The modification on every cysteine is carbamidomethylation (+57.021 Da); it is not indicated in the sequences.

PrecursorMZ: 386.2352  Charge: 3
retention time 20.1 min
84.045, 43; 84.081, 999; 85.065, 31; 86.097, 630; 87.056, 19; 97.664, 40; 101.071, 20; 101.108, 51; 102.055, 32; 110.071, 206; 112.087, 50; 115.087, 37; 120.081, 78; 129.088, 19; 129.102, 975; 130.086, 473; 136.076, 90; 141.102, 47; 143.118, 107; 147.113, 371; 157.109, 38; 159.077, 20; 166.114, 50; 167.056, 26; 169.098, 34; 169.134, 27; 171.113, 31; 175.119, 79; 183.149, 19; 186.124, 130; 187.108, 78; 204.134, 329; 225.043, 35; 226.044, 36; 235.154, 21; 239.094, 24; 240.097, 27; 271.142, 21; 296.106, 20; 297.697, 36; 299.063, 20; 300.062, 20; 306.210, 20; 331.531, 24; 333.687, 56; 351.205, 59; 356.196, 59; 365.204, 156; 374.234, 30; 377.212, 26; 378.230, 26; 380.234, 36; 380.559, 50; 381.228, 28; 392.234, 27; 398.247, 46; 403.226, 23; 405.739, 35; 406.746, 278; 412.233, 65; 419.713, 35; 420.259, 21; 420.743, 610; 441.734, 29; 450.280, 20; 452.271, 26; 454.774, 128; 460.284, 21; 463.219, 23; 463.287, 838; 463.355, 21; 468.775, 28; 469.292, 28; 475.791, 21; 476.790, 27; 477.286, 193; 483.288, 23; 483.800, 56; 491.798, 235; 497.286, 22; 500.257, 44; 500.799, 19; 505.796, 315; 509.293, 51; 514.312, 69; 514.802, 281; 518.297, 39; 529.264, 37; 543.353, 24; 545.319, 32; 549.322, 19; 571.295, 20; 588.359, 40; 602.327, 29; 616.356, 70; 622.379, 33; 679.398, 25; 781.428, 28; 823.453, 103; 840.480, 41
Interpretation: RVGRGIGSGLGK
Reliability: almost certain
Alternatives: none
Modified residues: none; Calculated mass: 1155.6836 Da; Precursor error: +0.1 ppm; Backbone bonds with an ion: 7 of 11; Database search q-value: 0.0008; Neutral mass: 1155.684 Da
Annotation:
84.081	imm. K-17
129.102	y1-18
86.097	imm. L/I
420.743	b9(2+)
130.086	y1-17
147.113	y1
204.134	y2
505.796	b11(2+)
491.798	y11-18(2+)
477.286	b10(2+)
186.124	y2-18
823.453	b9-17
120.081	b2-17(2+)
187.108	y2-17
412.233	b9-17(2+)
101.108	imm. K
509.293	b5-17
112.087	imm. R-17
380.559	parent-17(3+)
840.480	b9
518.297	y6
380.234	parent-18(3+)
622.379	b6-17
468.775	b10-17(2+)
392.234	b8(2+)
452.271	b4-17
679.398	b7-17
497.286	b11-17(2+)
235.154	b4(2+)
500.799	y11(2+)

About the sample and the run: Digestion was done with trypsin. Fragment spectra were generated by HCD and measured on Q Exactive Plus.